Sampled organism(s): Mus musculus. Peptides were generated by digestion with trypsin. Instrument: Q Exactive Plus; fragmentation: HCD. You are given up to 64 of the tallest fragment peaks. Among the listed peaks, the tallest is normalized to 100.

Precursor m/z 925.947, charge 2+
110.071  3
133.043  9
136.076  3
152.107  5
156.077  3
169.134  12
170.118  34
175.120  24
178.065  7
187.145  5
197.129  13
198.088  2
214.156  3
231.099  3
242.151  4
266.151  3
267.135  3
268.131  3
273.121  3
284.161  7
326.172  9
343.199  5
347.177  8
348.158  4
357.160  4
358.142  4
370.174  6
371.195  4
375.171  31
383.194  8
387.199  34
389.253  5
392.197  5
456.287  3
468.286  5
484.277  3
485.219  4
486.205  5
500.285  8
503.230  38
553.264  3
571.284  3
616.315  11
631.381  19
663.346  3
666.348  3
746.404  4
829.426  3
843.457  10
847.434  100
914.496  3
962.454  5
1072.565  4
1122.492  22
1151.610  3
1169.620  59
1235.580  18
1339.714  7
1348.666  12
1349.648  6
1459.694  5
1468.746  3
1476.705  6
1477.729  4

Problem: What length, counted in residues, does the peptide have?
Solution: Residue count: 14.

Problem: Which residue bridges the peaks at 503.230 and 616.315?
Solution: The gap comes to 113.085. The residue that fits is leucine or isoleucine (L/I), residue mass 113.084.

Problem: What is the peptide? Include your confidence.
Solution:
* C[Carbamidomethyl]K[hydroxyisobutyryl]QLIC[Carbamidomethyl]DPSYIPDR | 90%

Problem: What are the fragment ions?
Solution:
| m/z | ion |
|---|---|
| 175.120 | y1 +R |
| 387.199 | y3 +PD |
| 500.285 | y4 +I |
| 663.346 | y5 +Y |
| 847.434 | y7 +PS |
| 962.454 | y8 +D |
| 1122.492 | y9 +C[Carbamidomethyl] |
| 1235.580 | y10 +I |
| 1348.666 | y11 +L |
| 375.171 | b2 +C[Carbamidomethyl]K[hydroxyisobutyryl] |
| 503.230 | b3 +Q |
| 616.315 | b4 +L |
| 273.121 | y2-17 |
| 370.174 | y3-17 |
| 829.426 | y7-18 |
| 1459.694 | y12-17 |
| 357.160 | b2-18 |
| 358.142 | b2-17 |
| 485.219 | b3-18 |
| 486.205 | b3-17 |
| 133.043 | a1 |
| 347.177 | a2 |
| 214.156 | QL-28 internal |
| 242.151 | QL internal |
| 326.172 | IPD internal |
| 343.199 | K[hydroxyisobutyryl]Q internal |
| 348.158 | PSY internal |
| 456.287 | K[hydroxyisobutyryl]QL internal |
| 136.076 | imm(Y) |

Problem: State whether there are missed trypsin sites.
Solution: Missed cleavages: none.

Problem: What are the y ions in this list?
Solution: y1, y3, y4, y5, y7, y8, y9, y10 and y11.

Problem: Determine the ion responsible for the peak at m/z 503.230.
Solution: Ion: b3. m/z: 503.230. Corresponds to the first 3 residues (CKQ), charge 1+.